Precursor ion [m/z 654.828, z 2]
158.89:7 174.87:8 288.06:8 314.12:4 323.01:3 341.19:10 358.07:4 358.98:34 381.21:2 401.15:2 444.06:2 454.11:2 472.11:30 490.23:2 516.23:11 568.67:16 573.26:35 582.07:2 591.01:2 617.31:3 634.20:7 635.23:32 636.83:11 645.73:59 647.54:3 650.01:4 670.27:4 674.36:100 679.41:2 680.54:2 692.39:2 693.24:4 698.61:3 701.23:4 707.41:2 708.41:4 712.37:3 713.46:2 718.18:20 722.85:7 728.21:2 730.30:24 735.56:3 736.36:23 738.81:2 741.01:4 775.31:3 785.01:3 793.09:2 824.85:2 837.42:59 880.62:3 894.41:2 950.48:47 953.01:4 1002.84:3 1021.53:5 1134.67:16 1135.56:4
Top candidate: DGWLYTGDLLR
Posterior probability: 99%
Close rivals: none
Modified residues: none
Explained intensity: 80%
Backbone bonds with an ion: 9 of 10
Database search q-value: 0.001
Species: Desulfobacula toluolica
Precursor neutral mass: 1307.641 Da
Order not fixed by the main ion series: D1-G2
Fragment ions: y1+ = 174.87 | y2+ = 288.06 | y3+ = 401.15 | y4+ = 516.23 | y5+ = 573.26 | y6+ = 674.36 | y7+ = 837.42 | y8+ = 950.48 | y9++ = 568.67 | b3+ = 358.98 | b4+ = 472.11 | b5+ = 635.23 | b6+ = 736.36 | b9+ = 1021.53 | b10+ = 1134.67 | b3-H2O+ = 341.19 | b4-H2O+ = 454.11 | b5-H2O+ = 617.31 | b6-H2O+ = 718.18 | b7-H2O+ = 775.31 | a4+ = 444.06 | precursor-H2O++ = 645.73 | immonium W = 158.89 | b10+ M+1 = 1135.56

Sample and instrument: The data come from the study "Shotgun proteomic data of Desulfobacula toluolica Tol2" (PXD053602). The sample derives from Desulfobacula toluolica Tol2. Sample details: strain: Tol2; material: cells. The proteins had been digested by trypsin. Analysis was carried out on Bruker Daltonics amaZon series. Expect fragment mass errors of up to 0.5 m/z.